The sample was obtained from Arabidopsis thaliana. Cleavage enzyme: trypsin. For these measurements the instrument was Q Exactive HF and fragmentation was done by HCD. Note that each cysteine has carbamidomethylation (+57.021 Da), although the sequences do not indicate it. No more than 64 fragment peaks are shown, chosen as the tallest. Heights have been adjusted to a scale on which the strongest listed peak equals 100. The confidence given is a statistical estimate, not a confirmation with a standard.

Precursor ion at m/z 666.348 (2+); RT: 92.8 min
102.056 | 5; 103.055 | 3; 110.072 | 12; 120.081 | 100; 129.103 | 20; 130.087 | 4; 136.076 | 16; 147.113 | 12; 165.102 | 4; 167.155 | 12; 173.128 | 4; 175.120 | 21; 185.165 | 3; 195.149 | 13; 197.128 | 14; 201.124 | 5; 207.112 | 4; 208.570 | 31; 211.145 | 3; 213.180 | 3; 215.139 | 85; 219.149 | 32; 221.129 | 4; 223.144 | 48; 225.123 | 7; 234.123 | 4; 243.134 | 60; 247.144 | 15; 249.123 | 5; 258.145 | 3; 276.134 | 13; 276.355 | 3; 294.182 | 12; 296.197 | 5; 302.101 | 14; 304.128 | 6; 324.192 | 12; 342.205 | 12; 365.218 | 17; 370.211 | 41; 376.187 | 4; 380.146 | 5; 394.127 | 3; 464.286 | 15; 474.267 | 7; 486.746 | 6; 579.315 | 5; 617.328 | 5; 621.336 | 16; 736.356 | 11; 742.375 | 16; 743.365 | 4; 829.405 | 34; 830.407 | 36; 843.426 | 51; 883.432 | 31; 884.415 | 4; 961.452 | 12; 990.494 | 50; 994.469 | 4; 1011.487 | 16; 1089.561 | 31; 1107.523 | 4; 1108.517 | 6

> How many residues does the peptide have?
It contains 11 residues.

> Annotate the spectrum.
147.113: y1+ +K | 294.182: y2+ +F | 365.218: y3+ +A | 464.286: y4+ +V | 579.315: y5+ +D | 742.375: y6+ +Y | 843.426: y7+ +T | 990.494: y8+ +F | 1089.561: y9+ +V | 243.134: b2+ +EI | 342.205: b3+ +V | 129.103: y1-H2O+ | 130.087: y1-NH3+ | 486.746: y8-H2O++ | 225.123: b2-H2O+ | 324.192: b3-H2O+ | 102.056: a1+ | 215.139: a2+ | 219.149: int. VF-CO | 221.129: int. FT-CO | 247.144: int. VF | 249.123: int. FT | 380.146: int. TYD | 120.081: Imm-F | 136.076: Imm-Y

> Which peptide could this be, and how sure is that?
EIVFTYDVAFK (high, 99%)